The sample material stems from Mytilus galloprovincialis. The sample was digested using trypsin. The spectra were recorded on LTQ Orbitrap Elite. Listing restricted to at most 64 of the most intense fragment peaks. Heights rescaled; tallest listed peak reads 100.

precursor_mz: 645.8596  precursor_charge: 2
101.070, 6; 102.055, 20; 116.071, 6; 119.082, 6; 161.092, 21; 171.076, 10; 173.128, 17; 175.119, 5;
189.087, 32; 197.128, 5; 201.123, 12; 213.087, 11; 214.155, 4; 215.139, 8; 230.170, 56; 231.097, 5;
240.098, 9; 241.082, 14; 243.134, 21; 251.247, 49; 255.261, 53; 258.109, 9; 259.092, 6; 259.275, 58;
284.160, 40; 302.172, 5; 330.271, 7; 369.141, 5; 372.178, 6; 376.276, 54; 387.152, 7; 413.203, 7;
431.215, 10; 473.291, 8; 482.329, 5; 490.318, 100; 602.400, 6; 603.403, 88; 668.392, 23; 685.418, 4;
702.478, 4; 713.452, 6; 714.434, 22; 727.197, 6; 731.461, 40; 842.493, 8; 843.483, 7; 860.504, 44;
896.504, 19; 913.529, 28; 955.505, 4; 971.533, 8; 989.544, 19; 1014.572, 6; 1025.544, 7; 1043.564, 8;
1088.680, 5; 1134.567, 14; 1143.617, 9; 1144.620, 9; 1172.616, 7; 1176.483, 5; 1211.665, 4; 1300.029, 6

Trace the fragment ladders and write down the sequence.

Precursor m/z = 645.8596, charge = 2+, neutral mass = 1289.705 Da.

We read the y series from the C-terminus, starting from water plus a proton (19.018):
y1 376.276: +357.258 = K(+229.16)
y2 490.318: +114.042 = N
y3 603.403: +113.085 = L/I
y4 731.461: +128.058 = Q
y5 860.504: +129.043 = E
y6 989.544: +129.040 = E
From the last y ion to the whole peptide (MH+): 301.17 = a gap, not read here

b series, reading in from the N-terminus, initial value a proton (1.007):
b2 189.087: +188.080 = tentatively G + M, or S + T, order unknown
b3 302.172: +113.085 = L/I
b4 431.215: +129.043 = E

Reading, N- to C-terminus: {188.080}LEEQLNK[TMT6plex] (unresolved stretches are given as masses). L is written for L/I.

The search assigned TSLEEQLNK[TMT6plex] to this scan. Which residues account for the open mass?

The gap of 188.080 is TS, calculated 188.080.
The peptide's calculated mass is 1289.703 Da.

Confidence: near certain
Annotation:
101.070,imm. Q
102.055,imm. E
161.092,a2
171.076,b2-H2O
173.128,SL-CO internal
189.087,b2
201.123,SL internal
215.139,LE-CO internal
230.170,tag ion
231.097,EE-CO internal
240.098,EQ-H2O internal
241.082,EE-H2O internal
243.134,LE internal
258.109,EQ internal
259.092,EE internal
284.160,b3-H2O
302.172,b3
369.141,EEQ-H2O internal
372.178,LEE internal
376.276,y1
387.152,EEQ internal
413.203,b4-H2O
431.215,b4
473.291,y2-NH3
490.318,y2
603.403,y3
713.452,y4-H2O
714.434,y4-NH3
731.461,y4
842.493,y5-H2O
843.483,y5-NH3
860.504,y5
971.533,y6-H2O
989.544,y6